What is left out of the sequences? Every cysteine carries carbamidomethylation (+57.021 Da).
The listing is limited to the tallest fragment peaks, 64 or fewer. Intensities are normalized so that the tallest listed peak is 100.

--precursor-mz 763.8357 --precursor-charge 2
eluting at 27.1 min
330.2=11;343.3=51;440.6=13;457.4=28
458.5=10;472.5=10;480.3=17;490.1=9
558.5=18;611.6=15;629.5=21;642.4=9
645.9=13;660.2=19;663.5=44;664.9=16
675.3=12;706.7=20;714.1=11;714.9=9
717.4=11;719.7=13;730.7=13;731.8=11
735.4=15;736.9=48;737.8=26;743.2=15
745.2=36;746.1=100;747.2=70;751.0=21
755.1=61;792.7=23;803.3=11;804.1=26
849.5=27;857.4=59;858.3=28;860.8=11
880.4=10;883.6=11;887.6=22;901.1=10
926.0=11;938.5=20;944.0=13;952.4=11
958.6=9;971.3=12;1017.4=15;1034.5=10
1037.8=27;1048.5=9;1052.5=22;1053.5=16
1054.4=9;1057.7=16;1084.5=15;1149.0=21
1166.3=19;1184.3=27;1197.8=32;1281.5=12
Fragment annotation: y3 343.3, y4 457.4, y5 558.5, y6 629.5, y7 792.7, y8 849.5, y11 1197.8, y12^2 663.5, b3 330.2, b4 490.1, b7 735.4, b12 1281.5, b6-18 660.2, b7-18 717.4, b8-18 880.4, b9-17 952.4, b10-18 1052.5, prec-18^2 755.1, y4 iso1 458.5
Call: NSQCSTGYATNPAR, probability 99%
Mods: only the fixed ones
Elemental formula: C60H95N21O24S
Calculated monoisotopic mass: 1525.6580 Da
Explained intensity: 32%
Bonds covered: 10 of 13
Protein's organism: Trypanosoma brucei
Measured neutral mass: 1525.657 Da
Order not shown by the fragments: N1-S2, S5-T6, A13-R14

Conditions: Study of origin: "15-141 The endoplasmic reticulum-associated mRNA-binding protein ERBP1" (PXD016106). The biological material was derived from Trypanosoma brucei. Experimental condition: material: bloodstream-form cells, affinity-purified protein complexes; extract: tandem affinity purification eluate. The peptides result from digestion with trypsin. The instrument was LTQ Orbitrap, and the fragmentation method was CID. Fragment m/z values are accurate only to about 0.5.